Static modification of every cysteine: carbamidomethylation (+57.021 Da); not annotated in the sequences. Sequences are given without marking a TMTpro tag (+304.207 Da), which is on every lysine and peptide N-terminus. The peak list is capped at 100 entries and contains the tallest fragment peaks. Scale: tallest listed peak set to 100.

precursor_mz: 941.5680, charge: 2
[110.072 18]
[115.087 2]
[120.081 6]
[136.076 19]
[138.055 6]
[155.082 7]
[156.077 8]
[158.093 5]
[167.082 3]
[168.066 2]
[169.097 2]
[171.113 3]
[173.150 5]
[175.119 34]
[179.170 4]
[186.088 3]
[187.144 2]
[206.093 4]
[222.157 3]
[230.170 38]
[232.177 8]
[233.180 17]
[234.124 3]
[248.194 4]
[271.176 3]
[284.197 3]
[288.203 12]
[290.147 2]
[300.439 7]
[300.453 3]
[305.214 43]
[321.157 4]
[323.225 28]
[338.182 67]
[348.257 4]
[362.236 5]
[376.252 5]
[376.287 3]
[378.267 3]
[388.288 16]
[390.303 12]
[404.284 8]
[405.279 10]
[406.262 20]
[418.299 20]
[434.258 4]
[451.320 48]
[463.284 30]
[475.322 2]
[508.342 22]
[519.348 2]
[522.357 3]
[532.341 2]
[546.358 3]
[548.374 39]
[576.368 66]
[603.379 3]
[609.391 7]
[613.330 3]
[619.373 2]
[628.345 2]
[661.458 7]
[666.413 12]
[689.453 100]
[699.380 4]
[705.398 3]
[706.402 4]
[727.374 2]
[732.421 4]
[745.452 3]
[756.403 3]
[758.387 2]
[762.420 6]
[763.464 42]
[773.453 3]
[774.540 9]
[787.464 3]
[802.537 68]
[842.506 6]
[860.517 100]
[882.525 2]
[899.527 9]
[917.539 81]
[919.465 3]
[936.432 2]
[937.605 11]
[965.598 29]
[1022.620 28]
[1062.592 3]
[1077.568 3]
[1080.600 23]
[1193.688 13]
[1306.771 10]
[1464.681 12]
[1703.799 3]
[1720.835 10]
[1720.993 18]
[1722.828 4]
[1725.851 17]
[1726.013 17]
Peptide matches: {"TGILLYGPPGTGK": "99%"}
Formula: C75[13C]14H146N16[15N]4O23
Calculated mass: 1881.1221 Da
Error: -0.3 ppm
Backbone bonds with an ion: 12 of 12
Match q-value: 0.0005
From protein: Peroxisomal ATPase PEX1 (PEX1, O43933)
Organism: Homo sapiens
Measured neutral mass: 1881.121 Da
Order taken from the database: none
Assignments: 451.320 y1, 508.342 y2, 609.391 y3, 666.413 y4, 763.464 y5, 860.517 y6, 917.539 y7, 1080.600 y8, 1193.688 y9, 1306.771 y10, 406.262 b1, 463.284 b2, 576.368 b3, 689.453 b4, 802.537 b5, 965.598 b6, 1022.620 b7, 745.452 y5-H2O, 842.506 y6-H2O, 899.527 y7-H2O, 1062.592 y8-H2O, 378.267 a1, 548.374 a3, 661.458 a4, 774.540 a5, 937.605 a6, 155.082 int GP, 171.113 int GI, 284.197 int GIL, 136.076 imm(Y), 305.214 intact tag

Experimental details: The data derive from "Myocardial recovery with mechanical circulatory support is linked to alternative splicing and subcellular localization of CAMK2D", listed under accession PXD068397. Species sampled: Homo sapiens. Heart tissue reduced/alkylated (TCEP, chloroacetamide), SP3 Lys-C/trypsin digestion, TiO2 then Fe-NTA phosphopeptide enrichment, TMTpro labelling, high-pH reversed-phase fractionation into 12 fractions, nanoLC C18 on Q Exactive HF-X, DDA top15 HCD. Digestion was done with trypsin. Data acquired on Q Exactive HF-X. Fragments with a clear isotope pattern were recalculated as singly charged ions.